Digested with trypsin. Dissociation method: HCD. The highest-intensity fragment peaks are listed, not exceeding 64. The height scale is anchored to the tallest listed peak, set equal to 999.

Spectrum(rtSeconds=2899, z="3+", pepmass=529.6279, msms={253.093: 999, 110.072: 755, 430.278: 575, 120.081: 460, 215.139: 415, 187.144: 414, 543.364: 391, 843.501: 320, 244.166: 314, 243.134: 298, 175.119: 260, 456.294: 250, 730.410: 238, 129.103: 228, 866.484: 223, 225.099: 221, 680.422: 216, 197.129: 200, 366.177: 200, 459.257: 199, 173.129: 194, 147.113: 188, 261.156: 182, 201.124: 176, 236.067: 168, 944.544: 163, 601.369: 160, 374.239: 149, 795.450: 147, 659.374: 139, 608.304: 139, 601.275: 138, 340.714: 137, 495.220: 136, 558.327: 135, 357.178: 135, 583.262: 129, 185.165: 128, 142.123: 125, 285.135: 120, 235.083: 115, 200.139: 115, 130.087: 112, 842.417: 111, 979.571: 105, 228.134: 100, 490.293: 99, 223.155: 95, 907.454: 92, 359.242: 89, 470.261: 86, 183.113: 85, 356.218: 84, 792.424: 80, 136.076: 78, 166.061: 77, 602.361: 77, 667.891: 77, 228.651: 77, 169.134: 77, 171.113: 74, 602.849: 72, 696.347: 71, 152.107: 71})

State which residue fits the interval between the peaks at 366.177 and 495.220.
The two peaks differ by 129.043; this matches glutamate (E), residue mass 129.043.

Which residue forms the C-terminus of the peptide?
Arginine, i.e. R.

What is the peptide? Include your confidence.
* DHIELLADHLGVVR (prob. 99%)

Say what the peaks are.
b2 at 253.093, imm. H at 110.072, y4 at 430.278, internal IE-28 at 215.139, y5 at 543.364, internal IE at 243.134, y1 at 175.119, y8 at 866.484, a2 at 225.099, y6 at 680.422, b3 at 366.177, y7 at 795.450, y12-17^2 at 659.374, b5 at 608.304, y6^2 at 340.714, b4 at 495.220, b2-18 at 235.083, y9 at 979.571, y9^2 at 490.293, b8 at 907.454, internal IEL at 356.218, b7 at 792.424, y12^2 at 667.891, internal LG at 171.113

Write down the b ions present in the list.
b2, b3, b4, b5, b7 and b8.

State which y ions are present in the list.
y1, y4, y5, y6, y7, y8, y9 and y12.

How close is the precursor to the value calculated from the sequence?
The mass error is +2.7 ppm, as the calculated m/z is 529.6265.

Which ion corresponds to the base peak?
The ion observed at m/z 253.093 is b2. It represents the first 2 residues (DH), charge 1+.